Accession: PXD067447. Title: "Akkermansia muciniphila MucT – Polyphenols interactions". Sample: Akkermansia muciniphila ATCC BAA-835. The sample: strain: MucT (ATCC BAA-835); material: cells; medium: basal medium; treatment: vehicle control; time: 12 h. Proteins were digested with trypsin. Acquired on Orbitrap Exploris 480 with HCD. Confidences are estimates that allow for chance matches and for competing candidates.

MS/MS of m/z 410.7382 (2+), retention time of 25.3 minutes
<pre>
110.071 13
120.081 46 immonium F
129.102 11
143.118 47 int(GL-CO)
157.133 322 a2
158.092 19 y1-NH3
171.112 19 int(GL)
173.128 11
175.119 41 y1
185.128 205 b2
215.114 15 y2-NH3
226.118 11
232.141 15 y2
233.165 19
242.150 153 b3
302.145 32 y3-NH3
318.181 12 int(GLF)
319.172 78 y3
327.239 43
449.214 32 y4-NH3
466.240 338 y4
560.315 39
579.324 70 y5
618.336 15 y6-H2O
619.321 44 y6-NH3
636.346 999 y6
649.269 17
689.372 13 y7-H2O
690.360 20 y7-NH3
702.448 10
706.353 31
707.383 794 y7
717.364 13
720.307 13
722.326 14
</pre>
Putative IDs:
1. IAGLFSGR, confident, 99%
Elemental formula: C37H61N11O10; Share of listed intensity explained: 93%; Bond coverage: 7 of 7; From protein: Acetolactate synthase small subunit (Amuc_0809, B2UQA7); Taxon: Akkermansia muciniphila; Precursor neutral mass: 819.462 Da; Order not fixed by the main ion series: none